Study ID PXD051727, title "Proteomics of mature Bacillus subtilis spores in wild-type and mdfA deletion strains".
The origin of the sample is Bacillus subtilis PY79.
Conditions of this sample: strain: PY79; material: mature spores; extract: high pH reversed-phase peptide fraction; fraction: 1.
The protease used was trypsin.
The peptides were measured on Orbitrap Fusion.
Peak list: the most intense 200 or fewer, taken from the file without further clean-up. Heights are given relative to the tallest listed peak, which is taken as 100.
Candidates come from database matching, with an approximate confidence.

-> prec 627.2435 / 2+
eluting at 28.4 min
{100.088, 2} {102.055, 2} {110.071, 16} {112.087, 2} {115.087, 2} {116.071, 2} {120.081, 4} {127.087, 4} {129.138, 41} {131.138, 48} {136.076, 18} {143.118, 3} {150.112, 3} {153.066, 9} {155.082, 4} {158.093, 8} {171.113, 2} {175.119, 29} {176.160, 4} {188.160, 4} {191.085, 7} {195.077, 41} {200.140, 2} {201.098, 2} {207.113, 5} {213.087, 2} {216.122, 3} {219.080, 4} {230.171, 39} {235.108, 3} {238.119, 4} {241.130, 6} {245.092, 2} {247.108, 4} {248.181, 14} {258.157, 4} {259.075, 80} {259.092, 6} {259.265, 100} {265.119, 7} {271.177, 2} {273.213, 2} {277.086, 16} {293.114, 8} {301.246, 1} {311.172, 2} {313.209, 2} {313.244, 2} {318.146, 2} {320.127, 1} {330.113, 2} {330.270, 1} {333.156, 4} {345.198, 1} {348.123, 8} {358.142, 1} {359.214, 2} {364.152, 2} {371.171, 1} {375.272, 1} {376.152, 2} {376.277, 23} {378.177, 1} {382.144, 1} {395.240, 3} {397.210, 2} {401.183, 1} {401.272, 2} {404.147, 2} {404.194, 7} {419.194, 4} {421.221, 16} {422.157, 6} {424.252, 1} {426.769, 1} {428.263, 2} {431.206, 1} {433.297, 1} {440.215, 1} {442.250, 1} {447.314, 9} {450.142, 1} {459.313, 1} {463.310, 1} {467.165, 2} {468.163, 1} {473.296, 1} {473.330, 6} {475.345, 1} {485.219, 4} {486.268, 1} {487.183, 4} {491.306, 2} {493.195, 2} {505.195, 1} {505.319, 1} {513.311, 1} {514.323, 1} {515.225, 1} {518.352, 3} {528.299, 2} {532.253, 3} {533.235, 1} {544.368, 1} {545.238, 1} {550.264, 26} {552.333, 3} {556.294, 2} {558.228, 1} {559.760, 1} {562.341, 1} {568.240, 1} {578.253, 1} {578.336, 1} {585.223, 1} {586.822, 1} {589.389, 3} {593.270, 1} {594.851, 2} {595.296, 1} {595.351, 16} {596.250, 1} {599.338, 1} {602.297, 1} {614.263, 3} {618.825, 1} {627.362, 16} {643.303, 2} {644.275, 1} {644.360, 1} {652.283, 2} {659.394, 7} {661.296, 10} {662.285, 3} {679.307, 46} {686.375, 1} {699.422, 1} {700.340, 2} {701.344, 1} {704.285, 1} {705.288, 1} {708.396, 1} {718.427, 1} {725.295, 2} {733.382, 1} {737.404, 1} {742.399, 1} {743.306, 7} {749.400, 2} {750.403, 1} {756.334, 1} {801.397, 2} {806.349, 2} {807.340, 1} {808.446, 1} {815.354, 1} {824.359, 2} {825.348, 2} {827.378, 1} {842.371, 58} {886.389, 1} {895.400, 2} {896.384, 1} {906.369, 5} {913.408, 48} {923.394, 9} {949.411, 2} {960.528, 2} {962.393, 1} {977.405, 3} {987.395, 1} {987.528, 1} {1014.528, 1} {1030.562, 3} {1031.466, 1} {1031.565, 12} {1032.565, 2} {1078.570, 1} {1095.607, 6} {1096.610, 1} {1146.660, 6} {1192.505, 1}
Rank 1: (ac)-SM(ox)AYEEYM(ox)R (near certain, 99%)
Modifications: acetylation on the N-terminus, oxidation on M2 and oxidation on M8 | Precursor error: -1.3 ppm | Intensity explained: 45% | Cleavages seen: 6 of 8 | Taxon: Bacillus subtilis | Neutral mass: 1252.472 Da | Order taken from the database: S1-M2, Y7-M8
Annotated peaks: 175.12 y1, 485.22 y3, 614.26 y4, 743.31 y5, 906.37 y6, 977.41 y7, 277.09 b2, 348.12 b3, 158.09 y1-NH3, 258.16 y2-CH4SO, 421.22 y3-CH4SO, 550.26 y4-CH4SO, 596.25 y4-H2O, 679.31 y5-CH4SO, 725.30 y5-H2O, 842.37 y6-CH4SO, 913.41 y7-CH4SO, 213.09 b2-CH4SO, 259.08 b2-H2O, 330.11 b3-H2O, 102.06 a1, 320.13 a3, 364.15 int. AYE, 382.14 int. M(ox)AY, 404.15 int. YEE-H2O, 422.16 int. YEE, 493.20 int. AYEE, 585.22 int. YEEY, 112.09 imm. R-NH3, 136.08 imm. Y, 129.14 reporter, 131.14 reporter